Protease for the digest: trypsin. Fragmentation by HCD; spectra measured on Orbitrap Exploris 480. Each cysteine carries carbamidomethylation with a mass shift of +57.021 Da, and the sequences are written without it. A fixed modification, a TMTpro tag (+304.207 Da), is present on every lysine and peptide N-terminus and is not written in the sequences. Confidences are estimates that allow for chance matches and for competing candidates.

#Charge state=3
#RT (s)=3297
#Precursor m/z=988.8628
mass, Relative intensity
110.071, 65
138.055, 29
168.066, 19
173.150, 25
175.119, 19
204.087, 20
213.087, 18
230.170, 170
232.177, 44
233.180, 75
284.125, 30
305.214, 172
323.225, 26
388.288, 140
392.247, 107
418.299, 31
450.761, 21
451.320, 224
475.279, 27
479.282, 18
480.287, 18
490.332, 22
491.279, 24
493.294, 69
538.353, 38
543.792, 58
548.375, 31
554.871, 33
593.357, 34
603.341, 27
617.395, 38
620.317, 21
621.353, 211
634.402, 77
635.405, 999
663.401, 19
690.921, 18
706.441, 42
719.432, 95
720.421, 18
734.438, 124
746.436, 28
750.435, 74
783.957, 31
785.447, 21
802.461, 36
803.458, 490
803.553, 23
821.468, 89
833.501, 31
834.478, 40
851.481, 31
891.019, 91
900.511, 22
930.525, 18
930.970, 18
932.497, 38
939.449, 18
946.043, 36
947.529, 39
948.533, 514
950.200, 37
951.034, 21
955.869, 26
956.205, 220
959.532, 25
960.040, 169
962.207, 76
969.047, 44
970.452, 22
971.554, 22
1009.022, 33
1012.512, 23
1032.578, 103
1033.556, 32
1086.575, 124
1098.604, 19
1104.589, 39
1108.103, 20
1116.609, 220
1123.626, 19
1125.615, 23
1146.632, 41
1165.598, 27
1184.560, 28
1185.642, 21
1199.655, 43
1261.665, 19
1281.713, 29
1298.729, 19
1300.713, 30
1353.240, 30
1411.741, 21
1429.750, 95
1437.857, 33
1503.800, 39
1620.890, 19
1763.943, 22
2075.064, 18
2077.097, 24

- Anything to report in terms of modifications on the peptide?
  Yes. The peptide carries the following: phosphorylation on S5.

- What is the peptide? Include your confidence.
  1. STQLS(ph)PADLTEGKPTDPSK (prob. 0.99)

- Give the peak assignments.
  213.087 → int DP
284.125 → int PAD
305.214 → tag ion
392.247 → b1
451.320 → y1
475.279 → b2-H2O
490.332 → int GK
493.294 → b2
538.353 → y2
593.357 → a3
603.341 → b3-H2O
617.395 → y3-H2O
621.353 → b3
635.405 → y3
690.921 → y7(2+)
706.441 → a4
719.432 → y8(2+)
720.421 → int TEGK
734.438 → b4
746.436 → int KPTD
750.435 → y4
783.957 → y9(2+)
803.458 → b5-H3PO4
834.478 → y10(2+)
851.481 → y5
891.019 → y11(2+)
900.511 → b6-H3PO4
930.525 → y6-H2O
948.533 → y6
956.205 → parent-H3PO4(3+)
960.040 → b13-H3PO4(2+)
971.554 → b7-H3PO4
1009.022 → b13(2+)
1032.578 → y14(2+)
1086.575 → b8-H3PO4
1116.609 → b16-H3PO4(2+)
1123.626 → y16-H3PO4(2+)
1165.598 → b16(2+)
1184.560 → b8
1199.655 → b9-H3PO4
1300.713 → b10-H3PO4
1429.750 → b11-H3PO4
1437.857 → y8

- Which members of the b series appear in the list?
  b1, b2, b3, b4, b8, b13 and b16.

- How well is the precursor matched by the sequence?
  m/z calculated: 988.8631. Resulting error: -0.3 ppm.

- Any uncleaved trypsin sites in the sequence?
  Zero missed sites.